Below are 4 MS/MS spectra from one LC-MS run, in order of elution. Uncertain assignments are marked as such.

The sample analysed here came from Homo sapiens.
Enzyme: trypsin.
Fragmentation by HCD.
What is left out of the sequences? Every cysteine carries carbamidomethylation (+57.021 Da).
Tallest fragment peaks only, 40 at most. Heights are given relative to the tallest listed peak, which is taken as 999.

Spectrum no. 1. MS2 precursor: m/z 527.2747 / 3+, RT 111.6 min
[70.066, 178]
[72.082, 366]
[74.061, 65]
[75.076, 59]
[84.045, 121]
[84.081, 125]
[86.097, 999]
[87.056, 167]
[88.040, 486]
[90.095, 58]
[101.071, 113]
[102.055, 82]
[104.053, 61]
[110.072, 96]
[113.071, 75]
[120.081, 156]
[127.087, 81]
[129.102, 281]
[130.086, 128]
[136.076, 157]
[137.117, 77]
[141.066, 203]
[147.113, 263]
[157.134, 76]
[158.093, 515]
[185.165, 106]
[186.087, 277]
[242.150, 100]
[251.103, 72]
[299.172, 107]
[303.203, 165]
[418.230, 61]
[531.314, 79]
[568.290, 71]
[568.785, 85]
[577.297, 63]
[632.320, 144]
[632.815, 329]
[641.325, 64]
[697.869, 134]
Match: NALQQEN[Deamidated]HIIDGVK
Probability: 50%
Competing matches: NALQQ[Deamidated]ENHIIDGVK (confidence 45%)
Peak labels (top candidate): 147.113 [y1], 74.061 [y1^2+], 303.203 [y3], 418.230 [y4], 531.314 [y5], 577.297 [y10^2+], 641.325 [y11^2+], 697.869 [y12^2+], 186.087 [b2], 299.172 [b3], 129.102 [y1-H2O], 130.086 [y1-NH3], 568.290 [y10-H2O^2+], 568.785 [y10-NH3^2+], 632.320 [y11-H2O^2+], 632.815 [y11-NH3^2+], 87.056 [a1], 158.093 [a2], 242.150 [internal LQ], 72.082 [V immonium], 84.045 [E-H2O immonium], 84.081 [K-NH3 immonium], 86.097 [L/I immonium], 88.040 [D immonium], 101.071 [Q immonium], 102.055 [E immonium], 110.072 [H immonium]

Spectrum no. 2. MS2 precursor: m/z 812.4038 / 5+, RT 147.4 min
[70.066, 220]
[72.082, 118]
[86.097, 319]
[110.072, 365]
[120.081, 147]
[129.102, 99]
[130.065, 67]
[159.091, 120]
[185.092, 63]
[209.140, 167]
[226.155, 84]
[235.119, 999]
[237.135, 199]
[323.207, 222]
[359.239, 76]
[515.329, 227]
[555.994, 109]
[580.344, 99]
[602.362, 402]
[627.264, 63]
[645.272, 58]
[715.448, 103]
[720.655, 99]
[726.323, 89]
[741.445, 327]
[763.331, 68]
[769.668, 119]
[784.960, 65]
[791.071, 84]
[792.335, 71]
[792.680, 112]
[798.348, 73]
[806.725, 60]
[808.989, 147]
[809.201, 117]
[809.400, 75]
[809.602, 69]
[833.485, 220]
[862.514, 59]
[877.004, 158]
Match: HPHTGDTKEEKDKDDQEWESPSPPKPTVFISGVIAR
Probability: 90%
Modifications: none
Chemical formula: C178H273N49O60
Cleavages seen: 13 of 35
Peak labels: 359.239 [y3], 515.329 [y5], 602.362 [y6], 715.448 [y7], 862.514 [y8], 580.344 [y11^2+], 741.445 [y14^2+], 784.960 [y15^2+], 833.485 [y16^2+], 555.994 [y16^3+], 877.004 [y17^2+], 235.119 [b2], 645.272 [b6], 726.323 [b18^3+], 798.348 [b20^3+], 627.264 [b6-H2O], 185.092 [internal SP], 226.155 [internal PK], 323.207 [internal PPK], 70.066 [P immonium], 72.082 [V immonium], 86.097 [L/I immonium], 110.072 [H immonium], 120.081 [F immonium], 159.091 [W immonium]

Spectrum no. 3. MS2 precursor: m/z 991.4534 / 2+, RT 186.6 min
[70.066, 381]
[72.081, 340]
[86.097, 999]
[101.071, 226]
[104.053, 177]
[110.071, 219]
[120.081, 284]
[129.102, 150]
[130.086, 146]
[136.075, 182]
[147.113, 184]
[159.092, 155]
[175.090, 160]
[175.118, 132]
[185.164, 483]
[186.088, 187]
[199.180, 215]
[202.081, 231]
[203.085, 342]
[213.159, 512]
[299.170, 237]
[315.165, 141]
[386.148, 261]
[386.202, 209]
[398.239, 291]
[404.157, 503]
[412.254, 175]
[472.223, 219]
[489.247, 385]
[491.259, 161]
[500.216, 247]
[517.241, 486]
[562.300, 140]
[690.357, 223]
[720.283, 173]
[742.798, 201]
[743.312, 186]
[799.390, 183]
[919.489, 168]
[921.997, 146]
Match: MASNIFGTPEEN[Deamidated]QASWAK
Probability: 85%
Modifications: deamidation on N12
Chemical formula: C86H128N22O30S
Cleavages seen: 7 of 17
Peak labels: 147.113 [y1], 491.259 [y4], 562.300 [y5], 690.357 [y6], 203.085 [b2], 404.157 [b4], 517.241 [b5], 129.102 [y1-H2O], 130.086 [y1-NH3], 386.148 [b4-H2O], 500.216 [b5-NH3], 175.090 [a2], 489.247 [a5], 202.081 [internal SN], 315.165 [internal SNI], 386.202 [internal ASNI], 70.066 [P immonium], 86.097 [L/I immonium], 101.071 [Q immonium], 104.053 [M immonium], 120.081 [F immonium], 159.092 [W immonium]

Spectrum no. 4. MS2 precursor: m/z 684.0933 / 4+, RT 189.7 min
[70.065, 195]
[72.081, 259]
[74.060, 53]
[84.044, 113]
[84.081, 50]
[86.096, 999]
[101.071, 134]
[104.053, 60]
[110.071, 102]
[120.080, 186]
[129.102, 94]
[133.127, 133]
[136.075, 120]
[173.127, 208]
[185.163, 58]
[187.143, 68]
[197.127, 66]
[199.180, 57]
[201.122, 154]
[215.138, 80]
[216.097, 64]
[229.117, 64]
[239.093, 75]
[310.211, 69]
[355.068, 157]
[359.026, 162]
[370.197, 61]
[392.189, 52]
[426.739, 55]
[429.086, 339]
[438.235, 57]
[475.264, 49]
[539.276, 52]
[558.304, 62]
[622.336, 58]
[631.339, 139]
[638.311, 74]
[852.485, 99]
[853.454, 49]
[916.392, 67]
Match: KLMTGHAIPPSQLDSQIDDFTGFSK
Probability: 90%
Modifications: none
Chemical formula: C121H189N31O39S
Cleavages seen: 8 of 24
Peak labels: 74.060 [y1^2+], 438.235 [y4], 539.276 [y5], 916.392 [y8], 370.197 [b7^2+], 852.485 [b8], 426.739 [b8^2+], 475.264 [b9^2+], 631.339 [b12^2+], 129.102 [y1-H2O], 392.189 [y7-H2O^2+], 558.304 [b11-H2O^2+], 622.336 [b12-H2O^2+], 201.122 [internal LD-CO], 216.097 [internal SQ], 229.117 [internal LD], 638.311 [internal PPSQLD], 70.065 [P immonium], 84.044 [Q-NH3 immonium], 84.081 [K-NH3 immonium], 86.096 [L/I immonium], 101.071 [Q immonium], 104.053 [M immonium], 110.071 [H immonium], 120.080 [F immonium]